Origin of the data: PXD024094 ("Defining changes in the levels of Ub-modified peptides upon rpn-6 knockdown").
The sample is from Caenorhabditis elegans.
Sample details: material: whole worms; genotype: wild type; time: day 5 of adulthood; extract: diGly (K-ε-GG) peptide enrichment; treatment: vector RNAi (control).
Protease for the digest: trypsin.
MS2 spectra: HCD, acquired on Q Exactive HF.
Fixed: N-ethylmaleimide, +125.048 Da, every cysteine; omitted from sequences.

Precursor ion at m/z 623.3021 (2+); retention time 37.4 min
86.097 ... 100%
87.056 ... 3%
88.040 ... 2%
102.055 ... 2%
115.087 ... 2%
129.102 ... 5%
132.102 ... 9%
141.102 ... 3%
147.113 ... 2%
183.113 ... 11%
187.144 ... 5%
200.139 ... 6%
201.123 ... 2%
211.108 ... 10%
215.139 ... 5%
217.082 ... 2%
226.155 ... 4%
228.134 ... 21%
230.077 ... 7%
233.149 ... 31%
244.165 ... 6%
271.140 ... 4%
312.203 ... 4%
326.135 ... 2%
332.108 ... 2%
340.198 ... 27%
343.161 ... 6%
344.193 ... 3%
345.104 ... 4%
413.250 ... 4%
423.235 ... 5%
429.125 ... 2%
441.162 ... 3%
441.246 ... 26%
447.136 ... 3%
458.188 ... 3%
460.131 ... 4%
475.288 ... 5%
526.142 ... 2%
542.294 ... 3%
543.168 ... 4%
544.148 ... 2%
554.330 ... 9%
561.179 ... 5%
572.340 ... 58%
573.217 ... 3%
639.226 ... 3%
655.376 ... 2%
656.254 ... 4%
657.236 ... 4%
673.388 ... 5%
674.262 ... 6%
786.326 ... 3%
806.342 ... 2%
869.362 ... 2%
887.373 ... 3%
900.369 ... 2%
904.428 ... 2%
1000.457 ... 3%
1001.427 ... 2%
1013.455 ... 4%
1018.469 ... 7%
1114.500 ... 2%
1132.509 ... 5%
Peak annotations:
y1: 132.10
y2: 233.15
y3: 475.29
y4: 572.34
y5: 673.39
y8: 1018.47
y9: 1132.51
b2: 228.13
b3: 343.16
b4: 458.19
b5: 573.22
b6: 674.26
b8: 1013.46
b9: 1114.50
y2-H2O: 215.14
y4-H2O: 554.33
y5-H2O: 655.38
y8-H2O: 1000.46
b2-NH3: 211.11
b3-NH3: 326.14
b4-NH3: 441.16
b6-H2O: 656.25
b6-NH3: 657.24
a2: 200.14
int(DT): 217.08
int(ND): 230.08
int(PK(gg)-CO): 312.20
int(DDT): 332.11
int(PK(gg)): 340.20
int(K(gg)T): 344.19
int(NDD): 345.10
int(TPK(gg)-H2O): 423.24
int(TPK(gg)): 441.25
int(DDDT): 447.14
int(NDDD): 460.13
int(TPK(gg)T): 542.29
imm. L/I: 86.10
imm. N: 87.06
imm. D: 88.04
Best hit: INDDDTPK(gg)TL (0.99)
Modified residues: a diglycine remnant of ubiquitin on K8
Elemental formula: C51H84N14O22
Calculated mass: 1244.5885 Da
Cleavages seen: 9 of 9
From protein: Small ubiquitin-related modifier (smo-1, P55853)
Residues: 64-73
Protein's organism: Caenorhabditis elegans
Precursor neutral mass: 1244.590 Da
Cleavage: one end was not made by the enzyme